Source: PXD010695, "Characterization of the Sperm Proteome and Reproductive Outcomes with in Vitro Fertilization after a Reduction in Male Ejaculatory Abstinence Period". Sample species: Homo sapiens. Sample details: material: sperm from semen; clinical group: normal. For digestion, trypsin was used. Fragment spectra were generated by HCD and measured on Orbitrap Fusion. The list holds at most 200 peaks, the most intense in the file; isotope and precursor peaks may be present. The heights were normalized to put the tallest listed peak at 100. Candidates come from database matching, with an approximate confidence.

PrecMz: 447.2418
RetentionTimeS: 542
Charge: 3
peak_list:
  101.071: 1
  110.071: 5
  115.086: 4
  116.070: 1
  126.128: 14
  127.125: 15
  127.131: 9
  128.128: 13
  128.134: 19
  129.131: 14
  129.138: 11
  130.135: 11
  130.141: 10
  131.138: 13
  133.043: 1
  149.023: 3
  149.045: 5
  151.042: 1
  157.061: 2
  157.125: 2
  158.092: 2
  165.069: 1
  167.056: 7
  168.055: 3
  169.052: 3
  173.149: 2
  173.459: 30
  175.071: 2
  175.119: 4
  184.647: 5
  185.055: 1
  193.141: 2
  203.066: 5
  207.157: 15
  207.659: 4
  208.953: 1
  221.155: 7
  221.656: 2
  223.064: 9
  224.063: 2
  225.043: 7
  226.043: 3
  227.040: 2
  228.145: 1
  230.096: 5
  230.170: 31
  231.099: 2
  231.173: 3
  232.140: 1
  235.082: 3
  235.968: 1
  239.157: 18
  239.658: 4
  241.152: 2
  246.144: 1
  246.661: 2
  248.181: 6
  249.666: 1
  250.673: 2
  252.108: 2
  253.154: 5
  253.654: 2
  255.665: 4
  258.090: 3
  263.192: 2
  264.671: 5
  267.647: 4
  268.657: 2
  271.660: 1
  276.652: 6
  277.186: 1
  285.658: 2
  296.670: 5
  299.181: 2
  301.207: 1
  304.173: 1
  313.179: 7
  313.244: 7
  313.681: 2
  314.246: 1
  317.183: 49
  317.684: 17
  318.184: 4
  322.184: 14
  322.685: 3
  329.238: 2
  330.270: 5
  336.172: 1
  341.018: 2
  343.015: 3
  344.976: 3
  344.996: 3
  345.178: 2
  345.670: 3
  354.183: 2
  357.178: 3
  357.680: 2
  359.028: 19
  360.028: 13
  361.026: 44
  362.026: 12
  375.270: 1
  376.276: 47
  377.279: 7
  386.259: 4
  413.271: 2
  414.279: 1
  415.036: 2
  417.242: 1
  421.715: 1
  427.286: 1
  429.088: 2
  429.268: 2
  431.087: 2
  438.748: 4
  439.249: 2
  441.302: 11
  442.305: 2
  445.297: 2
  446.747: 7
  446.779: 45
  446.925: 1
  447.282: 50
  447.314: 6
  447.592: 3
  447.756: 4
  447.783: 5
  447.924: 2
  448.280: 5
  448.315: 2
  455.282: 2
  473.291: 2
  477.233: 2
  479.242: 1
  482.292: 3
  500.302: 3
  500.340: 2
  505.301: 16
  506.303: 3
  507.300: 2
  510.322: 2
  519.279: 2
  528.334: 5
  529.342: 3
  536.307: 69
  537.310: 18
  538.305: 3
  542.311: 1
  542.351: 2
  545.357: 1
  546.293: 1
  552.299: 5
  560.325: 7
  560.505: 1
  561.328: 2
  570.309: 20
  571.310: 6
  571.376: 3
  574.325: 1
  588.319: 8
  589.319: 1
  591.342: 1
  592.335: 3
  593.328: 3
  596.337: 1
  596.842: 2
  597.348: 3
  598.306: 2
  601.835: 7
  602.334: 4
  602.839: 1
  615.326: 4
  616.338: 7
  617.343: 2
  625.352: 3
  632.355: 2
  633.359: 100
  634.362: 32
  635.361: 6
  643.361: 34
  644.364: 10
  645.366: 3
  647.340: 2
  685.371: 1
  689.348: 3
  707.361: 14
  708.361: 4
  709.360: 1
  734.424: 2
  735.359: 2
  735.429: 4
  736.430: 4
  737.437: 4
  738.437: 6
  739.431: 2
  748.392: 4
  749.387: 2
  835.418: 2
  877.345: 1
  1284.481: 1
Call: M[Oxidation]K[TMT6plex]SDPC[Carbamidomethyl]K[TMT6plex]
Confidence in the match: confident
PTMs: oxidation on M1, a TMT 6/10/11-plex tag on K2, carbamidomethylation on C6 and a TMT 6/10/11-plex tag on K7
Share of listed intensity explained: 52%
Backbone bonds with an ion: 6 of 6
Organism: Homo sapiens
Measured neutral mass: 1338.704 Da
Order not fixed by the main ion series: none
Ion assignments: 633.359 y3, 536.307 y2, 317.183 y3++, 376.276 y1, 643.361 b4-CH4SO, 634.362 y3 13C, 230.170 intact tag, 128.134 tag reporter, 537.310 y2 13C, 317.684 y3++ 13C, 505.301 b2, 127.125 tag reporter, 126.128 tag reporter, 707.361 b4, 129.131 tag reporter, 131.138 tag reporter, 128.128 tag reporter, 441.302 b2-CH4SO, 129.138 tag reporter, 130.135 tag reporter, 130.141 tag reporter, 644.364 b4-CH4SO 13C, 127.131 tag reporter, 560.325 internal K[TMT6plex]SD, 616.338 y3-NH3, 377.279 y1 13C, 635.361 y3 13C2, 253.154 b2++, 230.096 internal PC[Carbamidomethyl]-CO, 296.670 b3++, 528.334 b3-CH4SO, 203.066 internal SD, 708.361 b4 13C, 318.184 y3++ 13C2, 748.392 y4, 592.335 b3, 231.173 intact tag 13C, 345.670 b4-NH3++, 506.303 b2 13C, 645.366 b4-CH4SO 13C2, 258.090 internal PC[Carbamidomethyl], 689.348 b4-H2O, 529.342 b3-CH4SO 13C, 442.305 b2-CH4SO 13C, 835.418 y5, 519.279 y2-NH3, 268.657 y2++, 561.328 internal K[TMT6plex]SD 13C, 345.178 b4-H2O++, 253.654 b2++ 13C, 596.842 y6++, 354.183 b4++, 617.343 y3-NH3 13C, 445.297 internal K[TMT6plex]S, 175.071 internal SD-CO, 231.099 internal PC[Carbamidomethyl]-CO 13C, 133.043 imm(C(cam)), 427.286 internal K[TMT6plex]S-H2O, 185.055 internal SD-H2O, 574.325 b3-H2O, 542.311 internal K[TMT6plex]SD-H2O, 709.360 b4 13C2